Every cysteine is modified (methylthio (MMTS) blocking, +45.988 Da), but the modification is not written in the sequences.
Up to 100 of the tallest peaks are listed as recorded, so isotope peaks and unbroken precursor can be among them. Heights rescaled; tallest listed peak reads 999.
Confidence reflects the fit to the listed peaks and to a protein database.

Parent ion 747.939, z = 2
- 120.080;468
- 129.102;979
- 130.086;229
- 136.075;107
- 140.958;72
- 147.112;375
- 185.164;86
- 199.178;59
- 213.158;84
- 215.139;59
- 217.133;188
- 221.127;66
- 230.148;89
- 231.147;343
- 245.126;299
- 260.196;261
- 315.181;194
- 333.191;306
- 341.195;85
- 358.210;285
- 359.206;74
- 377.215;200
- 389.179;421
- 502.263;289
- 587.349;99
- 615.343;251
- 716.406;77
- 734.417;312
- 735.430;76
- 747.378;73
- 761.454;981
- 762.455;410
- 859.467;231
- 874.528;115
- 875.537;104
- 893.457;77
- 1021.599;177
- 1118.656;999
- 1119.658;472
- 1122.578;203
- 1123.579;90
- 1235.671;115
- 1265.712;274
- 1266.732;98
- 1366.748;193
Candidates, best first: {"KTFPFLPYQILK": "99%"}
Cleavages seen: 9 of 11
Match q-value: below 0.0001
Precursor neutral mass: 1493.863 Da
Residues the ladder does not order: P7-Q9
Annotated peaks: 120.080 -> imm. F | 129.102 -> y1-H2O | 130.086 -> y1-NH3 | 136.075 -> imm. Y | 147.112 -> y1 | 217.133 -> int. FP-CO | 230.148 -> b2 | 245.126 -> int. FP | 260.196 -> y2 | 358.210 -> int. PFL | 359.206 -> b3-H2O | 377.215 -> b3 | 389.179 -> int. PYQ | 502.263 -> int. LPYQ | 615.343 -> int. PYQIL | 716.406 -> b6-H2O | 734.417 -> b6 | 761.454 -> y6 | 762.455 -> y6 isotope | 874.528 -> y7 | 875.537 -> y7 isotope | 1021.599 -> y8 | 1118.656 -> y9 | 1119.658 -> y9 isotope | 1122.578 -> b9 | 1123.579 -> b9 isotope | 1235.671 -> b10 | 1265.712 -> y10 | 1366.748 -> y11

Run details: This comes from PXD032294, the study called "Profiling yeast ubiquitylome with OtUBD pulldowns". Species of origin: Saccharomyces cerevisiae. Proteolysis: trypsin. Instrument for these spectra: Q Exactive.